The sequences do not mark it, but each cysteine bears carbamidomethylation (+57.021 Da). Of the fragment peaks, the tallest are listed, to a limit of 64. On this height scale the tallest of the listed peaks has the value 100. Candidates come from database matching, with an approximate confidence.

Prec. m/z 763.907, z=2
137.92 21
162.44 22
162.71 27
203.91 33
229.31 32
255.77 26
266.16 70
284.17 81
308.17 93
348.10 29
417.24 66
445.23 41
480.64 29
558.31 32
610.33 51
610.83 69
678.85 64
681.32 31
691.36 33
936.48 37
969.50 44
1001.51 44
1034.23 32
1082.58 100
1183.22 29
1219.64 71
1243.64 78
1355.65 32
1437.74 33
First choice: IGHHIDKAEIEHK
Certainty: near certain, 99%
PTMs: none
Formula: C67H107N21O20
Matched intensity: 67%
Backbone bonds with an ion: 6 of 12
Protein: Glycosidase (Fjoh_0171, A5FNK7)
Protein's organism: Flavobacterium johnsoniae
Neutral mass: 1525.799 Da
Residues whose order the peaks leave open: I1-G2, D6-E9, I10-E11, H12-K13
Matched peaks: 266.16 -> y2-H2O | 284.17 -> y2 | 308.17 -> b3 | 417.24 -> a4 | 445.23 -> b4 | 558.31 -> b5 | 610.33 -> y10++ | 610.83 -> y10++ 13C | 678.85 -> y11++ | 969.50 -> y8 | 1001.51 -> b9 | 1082.58 -> y9 | 1219.64 -> y10 | 1243.64 -> b11

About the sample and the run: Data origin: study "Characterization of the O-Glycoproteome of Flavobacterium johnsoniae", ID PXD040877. Derived from Flavobacterium johnsoniae UW101. Experimental condition: strain: UW101; extract: SDS-PAGE gel bands, trypsin digest. Digestion of the proteins employed trypsin. Instrument = Orbitrap Fusion Lumos.